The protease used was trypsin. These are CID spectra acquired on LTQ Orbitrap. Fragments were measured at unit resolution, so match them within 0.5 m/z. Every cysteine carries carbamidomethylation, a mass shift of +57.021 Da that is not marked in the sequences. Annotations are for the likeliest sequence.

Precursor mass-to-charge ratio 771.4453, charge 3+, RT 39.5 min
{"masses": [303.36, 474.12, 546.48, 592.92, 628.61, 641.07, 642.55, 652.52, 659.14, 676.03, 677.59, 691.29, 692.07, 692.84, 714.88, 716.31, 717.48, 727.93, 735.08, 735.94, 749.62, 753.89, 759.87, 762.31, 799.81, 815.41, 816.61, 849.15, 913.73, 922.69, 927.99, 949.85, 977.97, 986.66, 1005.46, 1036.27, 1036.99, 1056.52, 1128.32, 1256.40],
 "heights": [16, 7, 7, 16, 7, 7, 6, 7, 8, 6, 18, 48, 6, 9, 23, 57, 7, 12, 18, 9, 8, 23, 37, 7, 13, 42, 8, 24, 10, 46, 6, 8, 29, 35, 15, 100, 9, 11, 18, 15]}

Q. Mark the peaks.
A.
y2 +KR 303.36
y5 +IQD 659.14
y6 +G 716.31
y7 +V 815.41
y10 +GAI 1056.52
y11²⁺ +Q 592.92
y13²⁺ +GI 677.59
y14²⁺ +D 735.08
y15²⁺ +K 799.81
y16²⁺ +V 849.15
y17²⁺ +F 922.69
y18²⁺ +Q 986.66
y19²⁺ +V 1036.27
y19³⁺ 691.29
b10 1128.32
b11 +Q 1256.40
b11²⁺ 628.61
b13²⁺ +GA 692.84
b14²⁺ +I 749.62
b19²⁺ 1005.46
y17-H2O²⁺ 913.73
y18-NH3²⁺ or y18-H2O²⁺ 977.97
y6 13C 717.48
y7 13C 816.61

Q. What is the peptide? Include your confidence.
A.
#1 LQVQFVKDGIQGAIVGIQDKR (confidence 0.99)

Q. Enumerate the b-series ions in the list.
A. b10, b11, b13, b14 and b19.

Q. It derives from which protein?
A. 2-isopropylmalate synthase (leuA, A0A2T5IAV5), residues 398 to 418.

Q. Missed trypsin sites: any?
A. 2 (after K7 and K20).

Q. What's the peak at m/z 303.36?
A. m/z 303.36 is due to y2, that is, the last 2 residues (KR), charge 1+.